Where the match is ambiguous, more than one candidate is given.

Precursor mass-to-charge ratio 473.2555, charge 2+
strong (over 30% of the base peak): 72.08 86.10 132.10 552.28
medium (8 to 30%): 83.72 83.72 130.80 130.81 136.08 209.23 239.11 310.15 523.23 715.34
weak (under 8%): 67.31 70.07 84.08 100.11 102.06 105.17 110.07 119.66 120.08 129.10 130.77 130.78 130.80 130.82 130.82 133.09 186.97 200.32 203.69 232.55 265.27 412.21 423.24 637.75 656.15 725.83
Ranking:
- THALEYVL - 99%
Mods: none
Calculated monoisotopic mass: 944.4967 Da
Error: -0.3 ppm
Explained intensity: 65%
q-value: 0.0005
Protein: BRISC complex subunit Abraxas 2 (ABRAXAS2, Q15018)
Protein's organism: Homo sapiens
Labelled peaks: imm V 72.08 | imm L/I 86.10 | imm E 102.06 | imm H 110.07 | y1 132.10 | imm Y 136.08 | b2 239.11 | b3 310.15 | b4 423.24 | b5 552.28 | b6 715.34

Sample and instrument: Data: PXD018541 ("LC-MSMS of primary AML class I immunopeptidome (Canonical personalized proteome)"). The sample was taken from Homo sapiens. Conditions of this sample: material: leukemic blasts; clinical group: acute myeloid leukemia; extract: MHC class I peptides. Note that the peptides were measured with no protease digestion. Mass spectrometer: Q Exactive HF.